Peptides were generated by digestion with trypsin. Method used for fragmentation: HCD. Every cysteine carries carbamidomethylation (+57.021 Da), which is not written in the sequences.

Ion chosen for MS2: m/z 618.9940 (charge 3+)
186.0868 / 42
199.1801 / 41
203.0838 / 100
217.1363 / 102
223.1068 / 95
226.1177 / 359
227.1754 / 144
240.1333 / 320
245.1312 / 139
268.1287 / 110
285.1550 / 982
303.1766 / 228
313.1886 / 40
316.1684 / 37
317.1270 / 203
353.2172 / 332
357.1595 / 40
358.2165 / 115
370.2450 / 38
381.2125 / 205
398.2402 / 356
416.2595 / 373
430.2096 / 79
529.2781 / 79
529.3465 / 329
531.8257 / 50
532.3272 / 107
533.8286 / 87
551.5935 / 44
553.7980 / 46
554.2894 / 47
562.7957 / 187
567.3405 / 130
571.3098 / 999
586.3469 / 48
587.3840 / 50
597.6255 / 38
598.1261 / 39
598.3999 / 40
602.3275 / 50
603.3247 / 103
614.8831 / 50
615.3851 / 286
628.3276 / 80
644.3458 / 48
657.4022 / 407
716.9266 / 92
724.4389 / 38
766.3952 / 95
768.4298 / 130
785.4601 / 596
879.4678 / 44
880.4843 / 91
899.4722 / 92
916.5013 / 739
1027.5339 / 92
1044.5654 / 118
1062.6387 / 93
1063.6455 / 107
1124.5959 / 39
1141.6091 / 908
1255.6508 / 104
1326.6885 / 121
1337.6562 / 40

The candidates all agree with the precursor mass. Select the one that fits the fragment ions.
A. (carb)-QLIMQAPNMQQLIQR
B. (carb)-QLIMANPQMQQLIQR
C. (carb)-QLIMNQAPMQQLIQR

(carb)-QLIMANPQMQQLIQR, choice B. Counting the matched b and y ions gives 10 for A, 15 for B and 10 for C.

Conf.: firm
Fragment annotation: y2 +QR 303.1766 | y3 +I 416.2595 | y4 +L 529.3465 | y5 +Q 657.4022 | y6 +Q 785.4601 | y7 +M 916.5013 | y8 +Q 1044.5654 | y9 +P 1141.6091 | y9^2 571.3098 | y10 +N 1255.6508 | y10^2 628.3276 | y11 +A 1326.6885 | b2 +(carb)-QL 285.1550 | b3 +I 398.2402 | b4 +M 529.2781 | y6-17 768.4298 | y7-17 899.4722 | y8-17 1027.5339 | y9-17 1124.5959 | y9-17^2 562.7957 | b2-17 268.1287 | b3-17 381.2125 | a3 370.2450 | int. AN 186.0868 | int. LI-28 199.1801 | int. MA 203.0838 | int. IM-28 217.1363 | int. PQ 226.1177 | int. LI 227.1754 | int. IM 245.1312 | int. IMA 316.1684 | int. MAN 317.1270 | int. PQM 357.1595 | int. LIM 358.2165 | int. IMAN 430.2096